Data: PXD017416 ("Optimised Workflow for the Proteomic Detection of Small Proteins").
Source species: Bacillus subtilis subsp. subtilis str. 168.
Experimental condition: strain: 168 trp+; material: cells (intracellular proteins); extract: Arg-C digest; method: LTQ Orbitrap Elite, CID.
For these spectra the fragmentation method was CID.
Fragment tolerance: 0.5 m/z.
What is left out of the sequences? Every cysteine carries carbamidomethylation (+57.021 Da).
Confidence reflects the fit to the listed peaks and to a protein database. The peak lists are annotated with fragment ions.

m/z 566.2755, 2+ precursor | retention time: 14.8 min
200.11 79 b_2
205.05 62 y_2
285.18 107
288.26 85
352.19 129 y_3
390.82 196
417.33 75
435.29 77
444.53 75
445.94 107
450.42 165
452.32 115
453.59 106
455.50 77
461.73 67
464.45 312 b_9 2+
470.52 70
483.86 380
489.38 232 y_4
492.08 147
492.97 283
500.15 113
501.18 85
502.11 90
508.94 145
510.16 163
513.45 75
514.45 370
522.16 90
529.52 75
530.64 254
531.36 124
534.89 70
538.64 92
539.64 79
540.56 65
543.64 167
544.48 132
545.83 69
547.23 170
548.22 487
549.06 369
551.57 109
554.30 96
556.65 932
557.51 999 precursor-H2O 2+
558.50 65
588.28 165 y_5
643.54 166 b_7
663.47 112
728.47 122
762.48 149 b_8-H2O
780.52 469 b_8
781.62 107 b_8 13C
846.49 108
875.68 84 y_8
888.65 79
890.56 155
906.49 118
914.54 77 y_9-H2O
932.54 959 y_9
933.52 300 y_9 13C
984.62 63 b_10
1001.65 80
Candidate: AKGGTEVHFGE (0.99)
Mods: none
Elemental formula: C49H74N14O17
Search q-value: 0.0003
Taxon: Bacillus subtilis
Peptide ends: one end was not made by the enzyme
Order not fixed by the main ion series: A1-K2, G4-E6